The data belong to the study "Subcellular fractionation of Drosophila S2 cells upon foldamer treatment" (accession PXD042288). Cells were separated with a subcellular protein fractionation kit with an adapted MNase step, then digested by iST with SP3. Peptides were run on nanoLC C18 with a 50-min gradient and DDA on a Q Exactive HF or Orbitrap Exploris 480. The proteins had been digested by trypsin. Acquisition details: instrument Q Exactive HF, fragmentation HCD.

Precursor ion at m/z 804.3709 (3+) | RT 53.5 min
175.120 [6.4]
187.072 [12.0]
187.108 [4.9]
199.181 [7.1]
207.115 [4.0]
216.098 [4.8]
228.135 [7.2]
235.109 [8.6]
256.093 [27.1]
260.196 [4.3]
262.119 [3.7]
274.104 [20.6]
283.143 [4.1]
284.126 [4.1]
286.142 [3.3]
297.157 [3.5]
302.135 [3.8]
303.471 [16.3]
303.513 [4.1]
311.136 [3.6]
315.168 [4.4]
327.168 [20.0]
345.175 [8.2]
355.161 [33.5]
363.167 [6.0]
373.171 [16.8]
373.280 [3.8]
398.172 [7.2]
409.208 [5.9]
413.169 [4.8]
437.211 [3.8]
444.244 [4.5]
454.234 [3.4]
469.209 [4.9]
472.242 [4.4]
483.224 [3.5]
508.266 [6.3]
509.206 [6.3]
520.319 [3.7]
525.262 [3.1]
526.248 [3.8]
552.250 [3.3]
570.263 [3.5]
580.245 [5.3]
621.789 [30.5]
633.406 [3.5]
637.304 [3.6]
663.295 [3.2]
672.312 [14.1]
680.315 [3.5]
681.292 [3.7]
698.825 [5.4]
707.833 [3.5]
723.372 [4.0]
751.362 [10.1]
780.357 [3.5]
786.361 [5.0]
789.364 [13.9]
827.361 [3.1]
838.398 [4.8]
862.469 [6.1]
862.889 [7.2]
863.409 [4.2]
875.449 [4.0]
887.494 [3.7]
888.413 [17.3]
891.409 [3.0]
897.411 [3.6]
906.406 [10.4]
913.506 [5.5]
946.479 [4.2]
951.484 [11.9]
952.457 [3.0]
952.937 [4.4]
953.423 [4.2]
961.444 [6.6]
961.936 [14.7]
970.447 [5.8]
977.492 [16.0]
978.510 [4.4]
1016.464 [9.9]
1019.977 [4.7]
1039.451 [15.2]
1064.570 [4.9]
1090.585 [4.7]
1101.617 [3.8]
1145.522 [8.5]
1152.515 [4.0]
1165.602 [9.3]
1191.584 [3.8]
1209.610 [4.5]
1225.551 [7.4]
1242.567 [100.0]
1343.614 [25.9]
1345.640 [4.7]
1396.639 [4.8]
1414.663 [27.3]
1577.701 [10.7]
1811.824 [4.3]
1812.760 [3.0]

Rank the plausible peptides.
ADSVVQSFYATPEQHNEFWR (99%)

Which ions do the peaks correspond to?
175.120  y1
187.072  b2
187.108  int(SV)
207.115  int(SF-CO)
216.098  int(QS)
228.135  int(VQ)
235.109  int(SF)
256.093  b3-H2O
274.104  b3
284.126  int(DSV-H2O)
297.157  int(VQS-H2O)
302.135  int(DSV)
315.168  int(VQS)
345.175  a4
355.161  b4-H2O
363.167  int(QSF)
373.171  b4
398.172  int(SFY)
444.244  a5
454.234  b5-H2O
469.209  int(SFYA)
472.242  b5
483.224  int(FYAT)
508.266  y3
621.789  y9++
637.304  y4
663.295  y10-H2O++
672.312  y10++
698.825  y11-H2O++
707.833  y11++
751.362  y5
780.357  y12-H2O++
789.364  y12++
862.889  y13++
888.413  y6
897.411  y14-H2O++
906.406  y14++
961.444  y15-H2O++
961.936  y15-NH3++
970.447  y15++
1016.464  y7
1019.977  y16++
1145.522  y8
1152.515  b11-NH3
1225.551  y9-NH3
1242.567  y9
1343.614  y10
1396.639  y11-H2O
1414.663  y11
1577.701  y12
1811.824  y14

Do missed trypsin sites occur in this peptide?
No missed sites.

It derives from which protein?
Glutathione S transferase O3 (GstO3, Q9VSL2), residues 209 to 228.

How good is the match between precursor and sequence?
Compared with the calculated m/z (804.3732), the error amounts to -2.9 ppm.

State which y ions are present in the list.
y1, y3, y4, y5, y6, y7, y8, y9, y10, y11, y12, y13, y14, y15 and y16.